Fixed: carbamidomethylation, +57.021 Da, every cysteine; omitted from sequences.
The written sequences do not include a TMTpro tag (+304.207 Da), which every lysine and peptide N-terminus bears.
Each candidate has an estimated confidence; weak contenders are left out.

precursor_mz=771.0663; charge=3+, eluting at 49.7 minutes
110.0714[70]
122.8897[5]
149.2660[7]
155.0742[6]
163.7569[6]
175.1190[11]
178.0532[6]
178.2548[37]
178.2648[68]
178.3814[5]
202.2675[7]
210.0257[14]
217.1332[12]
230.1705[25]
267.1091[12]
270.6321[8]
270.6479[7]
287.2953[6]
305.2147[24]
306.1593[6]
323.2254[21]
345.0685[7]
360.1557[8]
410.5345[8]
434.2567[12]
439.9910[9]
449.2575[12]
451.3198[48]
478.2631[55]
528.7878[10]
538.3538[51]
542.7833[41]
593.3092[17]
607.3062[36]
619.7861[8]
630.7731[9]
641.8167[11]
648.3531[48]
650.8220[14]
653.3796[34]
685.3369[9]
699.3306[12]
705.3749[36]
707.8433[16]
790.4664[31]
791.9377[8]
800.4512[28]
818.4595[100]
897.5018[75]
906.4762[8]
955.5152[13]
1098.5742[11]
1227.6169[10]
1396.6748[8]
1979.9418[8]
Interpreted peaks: 110.0714 is imm. H | 267.1091 is internal HE | 305.2147 is tag ion | 360.1557 is internal PFD | 434.2567 is b1+ | 449.2575 is y5++ | 451.3198 is y1+ | 478.2631 is b6++ | 538.3538 is y2+ | 542.7833 is b7++ | 607.3062 is b8++ | 641.8167 is b9-H2O++ | 648.3531 is b3+ | 650.8220 is b9++ | 653.3796 is y3+ | 699.3306 is b10-NH3++ | 705.3749 is b4+ | 707.8433 is b10++ | 790.4664 is a5+ | 800.4512 is y4+ | 818.4595 is b5+ | 897.5018 is y5+ | 955.5152 is b6+ | 1098.5742 is y7+ | 1227.6169 is y8+ | 1396.6748 is b10-H2O+
Matches:
  EVN(deam)GIHEESNPFDSK | confident, 98%
Modifications: deamidation on N3
Molecular formula: C88[13C]14H157N21[15N]4O35
Mass error: +6.3 ppm
Share of listed intensity explained: 70%
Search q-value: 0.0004
Protein match: LIM domain only 7 (Lmo7, A0AAQ4VMW3)
Residues: 1163-1177
Taxon: Mus musculus
Residues the ladder does not order: V2-N3

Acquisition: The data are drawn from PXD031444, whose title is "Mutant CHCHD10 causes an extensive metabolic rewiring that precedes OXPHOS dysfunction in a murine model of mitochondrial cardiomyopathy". Species of origin: Mus musculus. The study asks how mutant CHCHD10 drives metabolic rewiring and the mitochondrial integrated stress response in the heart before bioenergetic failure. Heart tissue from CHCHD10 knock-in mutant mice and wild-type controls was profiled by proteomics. Experimental condition: material: heart. Peptides were produced with trypsin as the protease. How were the spectra acquired? On Orbitrap Fusion Lumos, using HCD.